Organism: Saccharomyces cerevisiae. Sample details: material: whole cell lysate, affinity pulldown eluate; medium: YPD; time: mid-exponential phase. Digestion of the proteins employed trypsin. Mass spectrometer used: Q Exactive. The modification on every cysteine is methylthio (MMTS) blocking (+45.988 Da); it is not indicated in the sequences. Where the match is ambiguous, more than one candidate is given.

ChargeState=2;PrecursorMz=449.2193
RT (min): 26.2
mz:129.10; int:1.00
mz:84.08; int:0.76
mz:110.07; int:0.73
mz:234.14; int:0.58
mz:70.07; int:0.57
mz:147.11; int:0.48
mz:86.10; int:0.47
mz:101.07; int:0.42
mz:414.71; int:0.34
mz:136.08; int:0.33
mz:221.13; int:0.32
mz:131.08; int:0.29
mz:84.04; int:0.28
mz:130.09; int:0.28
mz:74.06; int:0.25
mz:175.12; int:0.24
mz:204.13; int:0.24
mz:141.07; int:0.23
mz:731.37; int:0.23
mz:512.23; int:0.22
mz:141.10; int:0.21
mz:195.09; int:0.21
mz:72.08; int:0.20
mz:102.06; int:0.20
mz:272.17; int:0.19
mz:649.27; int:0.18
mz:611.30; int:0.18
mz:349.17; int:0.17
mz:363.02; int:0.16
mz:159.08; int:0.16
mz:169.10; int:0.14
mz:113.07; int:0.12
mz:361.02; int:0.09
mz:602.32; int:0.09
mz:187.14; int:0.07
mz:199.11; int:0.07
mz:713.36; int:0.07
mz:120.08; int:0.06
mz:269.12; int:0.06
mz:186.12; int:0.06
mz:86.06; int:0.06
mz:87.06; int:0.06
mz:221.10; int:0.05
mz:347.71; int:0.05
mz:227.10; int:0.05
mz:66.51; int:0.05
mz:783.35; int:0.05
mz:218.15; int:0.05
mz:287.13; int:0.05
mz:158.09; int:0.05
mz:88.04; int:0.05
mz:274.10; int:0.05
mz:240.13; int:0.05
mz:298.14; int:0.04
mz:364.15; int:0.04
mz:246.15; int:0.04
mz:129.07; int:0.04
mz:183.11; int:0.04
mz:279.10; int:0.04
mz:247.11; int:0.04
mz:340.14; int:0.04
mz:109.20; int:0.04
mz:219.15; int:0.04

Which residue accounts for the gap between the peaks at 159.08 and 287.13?
Here the gap is 128.05, a match for glutamine (Q) with its residue mass of 128.06.

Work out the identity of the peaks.
V immonium 72.08
T immonium 74.06
Q-17 immonium 84.04
K-17 immonium 84.08
D immonium 88.04
Q immonium 101.07
y1-18 129.10
y1-17 130.09
a2 131.08
Y immonium 136.08
b2-18 141.07
y1 147.11
b2 159.08
y2 234.14
b3-18 269.12
b3 287.13
y3 349.17
y4 512.23
y5 611.30

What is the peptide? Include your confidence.
#1 GTQVYDSK (0.99)

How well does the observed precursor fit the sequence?
+0.1 ppm, based on a calculated m/z of 449.2193.

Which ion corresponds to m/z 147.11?
m/z 147.11 corresponds to y1, i.e. the last residue (K), charge 1+.

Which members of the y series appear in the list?
y1, y2, y3, y4 and y5.